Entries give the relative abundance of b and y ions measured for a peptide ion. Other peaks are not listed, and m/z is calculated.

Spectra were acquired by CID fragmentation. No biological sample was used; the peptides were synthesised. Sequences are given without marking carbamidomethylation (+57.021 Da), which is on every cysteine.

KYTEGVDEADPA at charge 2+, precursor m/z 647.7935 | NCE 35
| 187.108 | 13.00 | <y2+>,
| 292.166 | 1.00 | <b2+>,
| 302.135 | 7.00 | <y3+>,
| 373.172 | 2.00 | <y4+>,
| 393.213 | 2.00 | <b3+>,
| 502.214 | 2.00 | <y5+>,
| 522.256 | 4.00 | <b4+>,
| 554.743 | 4.00 | <b10++>,
| 579.277 | 1.00 | <b5+>,
| 603.270 | 10.00 | <b11++>,
| 617.241 | 18.01 | <y6+>,
| 678.346 | 27.00 | <b6+>,
| 773.331 | 4.00 | <y8+>,
| 793.373 | 4.00 | <b7+>,
| 902.374 | 4.00 | <y9+>,
| 922.415 | 5.00 | <b8+>,
| 993.452 | 14.00 | <b9+>,
| 1003.421 | 2.00 | <y10+>,
| 1108.479 | 100.00 | <b10+>

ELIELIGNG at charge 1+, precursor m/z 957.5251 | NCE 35
| 356.218 | 13.00 | <b3+>,
| 360.188 | 2.00 | <y4+>,
| 473.272 | 8.00 | <y5+>,
| 485.261 | 15.00 | <b4+>,
| 598.345 | 71.00 | <b5+>,
| 602.314 | 10.00 | <y6+>,
| 711.429 | 100.00 | <b6+>,
| 715.398 | 5.00 | <y7+>,
| 768.450 | 37.01 | <b7+>,
| 828.483 | 2.00 | <y8+>,
| 882.493 | 42.99 | <b8+>

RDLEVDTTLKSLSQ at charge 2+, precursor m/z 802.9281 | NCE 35
| 234.108 | 10.94 | <y2+>,
| 272.135 | 4.69 | <b2+>,
| 347.193 | 9.38 | <y3+>,
| 385.219 | 6.25 | <b3+>,
| 415.206 | 3.12 | <b7++>,
| 434.225 | 4.69 | <y4+>,
| 465.730 | 4.69 | <b8++>,
| 514.262 | 25.00 | <b4+>,
| 562.320 | 32.81 | <y5+>,
| 586.320 | 10.94 | <b10++>,
| 610.822 | 4.69 | <y11++>,
| 613.330 | 32.81 | <b5+>,
| 629.836 | 31.25 | <b11++>,
| 667.364 | 3.12 | <y12++>,
| 675.404 | 23.44 | <y6+>,
| 686.378 | 81.25 | <b12++>,
| 724.878 | 3.12 | <y13++>,
| 728.357 | 87.50 | <b6+>,
| 729.894 | 68.75 | <b13++>,
| 776.451 | 23.44 | <y7+>,
| 829.405 | 18.75 | <b7+>,
| 877.499 | 46.88 | <y8+>,
| 930.453 | 29.69 | <b8+>,
| 992.526 | 9.38 | <y9+>,
| 1043.537 | 100.00 | <b9+>,
| 1091.594 | 3.12 | <y10+>,
| 1171.632 | 56.25 | <b10+>,
| 1258.664 | 3.12 | <b11+>,
| 1333.721 | 6.25 | <y12+>,
| 1371.748 | 4.69 | <b12+>,
| 1458.780 | 4.69 | <b13+>

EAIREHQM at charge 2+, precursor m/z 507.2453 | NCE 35
| 201.087 | 2.00 | <b2+>,
| 235.640 | 1.00 | <b4++>,
| 278.117 | 8.00 | <y2+>,
| 314.171 | 1.00 | <b3+>,
| 350.663 | 1.00 | <y5++>,
| 368.690 | 15.00 | <b6++>,
| 407.205 | 6.00 | <y6++>,
| 415.176 | 7.00 | <y3+>,
| 432.720 | 100.00 | <b7++>,
| 442.724 | 8.00 | <y7++>,
| 470.272 | 4.00 | <b4+>,
| 544.218 | 2.00 | <y4+>,
| 599.315 | 5.00 | <b5+>,
| 700.320 | 7.00 | <y5+>,
| 736.374 | 48.00 | <b6+>,
| 813.404 | 3.00 | <y6+>,
| 864.432 | 2.00 | <b7+>

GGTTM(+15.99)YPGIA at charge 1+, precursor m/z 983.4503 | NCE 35
| 357.213 | 4.00 | <y4+>,
| 520.277 | 9.00 | <y5+>,
| 627.244 | 27.00 | <b6+>,
| 667.312 | 2.00 | <y6+>,
| 724.297 | 2.00 | <b7+>,
| 768.360 | 1.00 | <y7+>,
| 781.319 | 4.00 | <b8+>,
| 869.407 | 1.00 | <y8+>,
| 894.403 | 100.00 | <b9+>

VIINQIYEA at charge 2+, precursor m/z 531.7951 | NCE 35
| 213.160 | 11.11 | <b2+>,
| 219.098 | 18.51 | <y2+>,
| 326.244 | 18.51 | <b3+>,
| 382.161 | 77.76 | <y3+>,
| 440.287 | 11.11 | <b4+>,
| 495.245 | 40.73 | <y4+>,
| 568.345 | 44.44 | <b5+>,
| 623.304 | 7.41 | <y5+>,
| 681.429 | 100.00 | <b6+>,
| 737.346 | 29.63 | <y6+>,
| 844.493 | 70.34 | <b7+>,
| 973.535 | 40.73 | <b8+>

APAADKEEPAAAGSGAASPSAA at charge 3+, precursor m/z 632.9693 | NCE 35
| 345.177 | 42.85 | <y4+>,
| 432.209 | 14.28 | <y5+>,
| 526.256 | 14.28 | <b11++>,
| 561.775 | 32.15 | <b12++>,
| 574.283 | 50.00 | <y7+>,
| 590.286 | 10.71 | <b13++>,
| 662.312 | 7.14 | <b15++>,
| 697.831 | 17.86 | <b16++>,
| 718.337 | 3.57 | <y9+>,
| 733.350 | 53.56 | <b17++>,
| 775.358 | 10.71 | <y10+>,
| 776.866 | 100.00 | <b18++>,
| 846.395 | 3.57 | <y11+>,
| 868.908 | 32.15 | <b20++>,
| 904.427 | 21.42 | <b21++>

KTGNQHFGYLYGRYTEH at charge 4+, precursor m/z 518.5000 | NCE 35
| 156.077 | 3.00 | <y1+>,
| 333.670 | 4.00 | <b6++>,
| 407.204 | 5.00 | <b7++>,
| 435.714 | 1.00 | <b8++>,
| 463.212 | 2.00 | <y7++>,
| 469.223 | 4.00 | <y11+++>,
| 573.788 | 2.00 | <b10++>,
| 595.609 | 2.00 | <y14+++>,
| 596.294 | 2.00 | <b15+++>,
| 601.285 | 4.00 | <y9++>,
| 614.617 | 20.00 | <y15+++>,
| 629.796 | 18.01 | <y10++>,
| 639.308 | 15.00 | <b16+++>,
| 648.299 | 100.00 | <y16+++>,
| 666.332 | 3.00 | <b6+>,
| 703.330 | 25.00 | <y11++>,
| 762.353 | 2.00 | <y6+>,
| 771.860 | 3.00 | <y12++>,
| 925.416 | 2.00 | <y7+>

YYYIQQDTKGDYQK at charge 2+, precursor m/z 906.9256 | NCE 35
| 275.171 | 3.00 | <y2+>,
| 327.134 | 34.01 | <b2+>,
| 420.217 | 1.00 | <y7++>,
| 438.235 | 34.01 | <y3+>,
| 490.197 | 49.00 | <b3+>,
| 541.759 | 2.00 | <y9++>,
| 553.262 | 7.00 | <y4+>,
| 602.288 | 2.00 | <b9++>,
| 603.281 | 12.00 | <b4+>,
| 605.789 | 8.00 | <y10++>,
| 610.283 | 42.99 | <y5+>,
| 630.798 | 1.00 | <b10++>,
| 662.331 | 21.00 | <y11++>,
| 688.312 | 3.00 | <b11++>,
| 731.340 | 12.00 | <b5+>,
| 738.378 | 18.01 | <y6+>,
| 743.862 | 100.00 | <y12++>,
| 769.844 | 4.00 | <b12++>,
| 825.394 | 20.00 | <y13++>,
| 833.873 | 4.00 | <b13++>,
| 839.426 | 62.99 | <y7+>,
| 859.398 | 12.00 | <b6+>,
| 954.453 | 52.00 | <y8+>,
| 974.425 | 17.00 | <b7+>,
| 1075.473 | 8.00 | <b8+>,
| 1082.511 | 40.99 | <y9+>,
| 1203.568 | 8.00 | <b9+>,
| 1210.570 | 56.98 | <y10+>,
| 1260.589 | 6.00 | <b10+>,
| 1323.654 | 34.01 | <y11+>,
| 1375.616 | 50.00 | <b11+>,
| 1486.717 | 14.00 | <y12+>,
| 1538.680 | 12.00 | <b12+>,
| 1649.781 | 2.00 | <y13+>,
| 1666.738 | 11.00 | <b13+>

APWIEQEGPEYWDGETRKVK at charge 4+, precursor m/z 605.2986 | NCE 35
| 316.216 | 1.00 | <y5++>,
| 355.176 | 3.00 | <b3+>,
| 409.248 | 6.00 | <y7++>,
| 466.762 | 6.00 | <y8++>,
| 468.261 | 11.00 | <b4+>,
| 503.256 | 100.00 | <y12+++>,
| 522.263 | 54.00 | <y13+++>,
| 559.801 | 27.00 | <y9++>,
| 565.278 | 4.00 | <y14+++>,
| 597.303 | 3.00 | <b5+>,
| 641.333 | 39.99 | <y10++>,
| 688.673 | 2.00 | <y17+++>,
| 705.854 | 13.00 | <y11++>,
| 725.362 | 12.00 | <b6+>,
| 750.699 | 5.00 | <y18+++>,
| 754.381 | 83.01 | <y12++>,
| 758.027 | 1.00 | <b19+++>,
| 782.891 | 41.99 | <y13++>,
| 847.413 | 11.00 | <y14++>,
| 854.404 | 12.00 | <b7+>,
| 911.426 | 21.00 | <b8+>,
| 1137.521 | 4.00 | <b10+>

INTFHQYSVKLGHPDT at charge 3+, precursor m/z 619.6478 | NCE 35
| 228.134 | 4.00 | <b2+>,
| 235.092 | 1.00 | <y2+>,
| 329.182 | 3.00 | <b3+>,
| 332.145 | 22.00 | <y3+>,
| 384.206 | 2.00 | <y7++>,
| 469.204 | 1.00 | <y4+>,
| 526.226 | 6.00 | <y5+>,
| 545.769 | 3.00 | <b9++>,
| 558.788 | 2.00 | <y10++>,
| 613.309 | 4.00 | <b5+>,
| 639.310 | 8.00 | <y6+>,
| 666.359 | 5.00 | <b11++>,
| 691.347 | 26.00 | <y12++>,
| 694.870 | 2.00 | <b12++>,
| 741.368 | 3.00 | <b6+>,
| 763.399 | 100.00 | <b13++>,
| 764.881 | 30.00 | <y13++>,
| 767.405 | 6.00 | <y7+>,
| 811.926 | 1.00 | <b14++>,
| 815.405 | 56.98 | <y14++>,
| 866.473 | 2.00 | <y8+>,
| 869.439 | 6.00 | <b15++>,
| 872.426 | 21.00 | <y15++>,
| 904.431 | 2.00 | <b7+>,
| 953.505 | 3.00 | <y9+>,
| 991.463 | 1.00 | <b8+>,
| 1090.532 | 5.00 | <b9+>,
| 1116.568 | 1.00 | <y10+>

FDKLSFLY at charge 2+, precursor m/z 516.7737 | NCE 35
| 182.081 | 38.99 | <y1+>,
| 263.103 | 7.00 | <b2+>,
| 295.165 | 12.00 | <y2+>,
| 296.160 | 2.00 | <b5++>,
| 391.198 | 5.00 | <b3+>,
| 426.237 | 15.00 | <b7++>,
| 442.234 | 7.00 | <y3+>,
| 443.239 | 1.00 | <y7++>,
| 504.282 | 6.00 | <b4+>,
| 529.266 | 2.00 | <y4+>,
| 591.314 | 11.00 | <b5+>,
| 642.350 | 4.00 | <y5+>,
| 738.382 | 17.00 | <b6+>,
| 770.445 | 16.00 | <y6+>,
| 851.466 | 100.00 | <b7+>,
| 885.472 | 3.00 | <y7+>

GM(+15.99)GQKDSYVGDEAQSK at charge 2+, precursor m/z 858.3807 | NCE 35
| 362.203 | 7.14 | <y3+>,
| 390.144 | 1.19 | <b4+>,
| 433.241 | 17.86 | <y4+>,
| 518.239 | 8.33 | <b5+>,
| 542.251 | 1.19 | <y10++>,
| 562.283 | 76.17 | <y5+>,
| 599.765 | 2.38 | <y11++>,
| 633.266 | 36.91 | <b6+>,
| 642.264 | 8.33 | <b12++>,
| 663.812 | 16.66 | <y12++>,
| 677.310 | 20.24 | <y6+>,
| 720.298 | 16.66 | <b7+>,
| 727.842 | 3.57 | <y13++>,
| 734.332 | 100.00 | <y7+>,
| 741.812 | 3.57 | <b14++>,
| 756.352 | 84.52 | <y14++>,
| 785.328 | 8.33 | <b15++>,
| 829.870 | 8.33 | <y15++>,
| 833.400 | 63.09 | <y8+>,
| 883.361 | 27.39 | <b8+>,
| 982.430 | 40.48 | <b9+>,
| 996.463 | 40.48 | <y9+>,
| 1039.451 | 2.38 | <b10+>,
| 1083.495 | 90.48 | <y10+>,
| 1154.478 | 64.31 | <b11+>,
| 1198.522 | 64.31 | <y11+>,
| 1283.521 | 17.86 | <b12+>,
| 1326.617 | 26.20 | <y12+>,
| 1354.558 | 10.71 | <b13+>,
| 1454.676 | 1.19 | <y13+>,
| 1482.617 | 17.86 | <b14+>,
| 1569.649 | 2.38 | <b15+>

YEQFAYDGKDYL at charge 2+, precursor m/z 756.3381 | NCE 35
| 293.113 | 22.00 | <b2+>,
| 295.165 | 11.00 | <y2+>,
| 410.192 | 3.00 | <y3+>,
| 421.172 | 33.01 | <b3+>,
| 538.287 | 8.00 | <y4+>,
| 551.746 | 4.00 | <b9++>,
| 568.240 | 25.00 | <b4+>,
| 595.309 | 43.99 | <y5+>,
| 609.259 | 37.99 | <b10++>,
| 610.285 | 29.00 | <y10++>,
| 639.277 | 58.01 | <b5+>,
| 690.791 | 100.00 | <b11++>,
| 710.336 | 66.02 | <y6+>,
| 802.341 | 34.01 | <b6+>,
| 873.399 | 99.02 | <y7+>,
| 917.368 | 30.00 | <b7+>,
| 944.436 | 62.99 | <y8+>,
| 974.389 | 4.00 | <b8+>,
| 1091.504 | 52.00 | <y9+>,
| 1102.484 | 16.00 | <b9+>,
| 1217.511 | 60.01 | <b10+>,
| 1219.563 | 24.00 | <y10+>,
| 1380.574 | 16.00 | <b11+>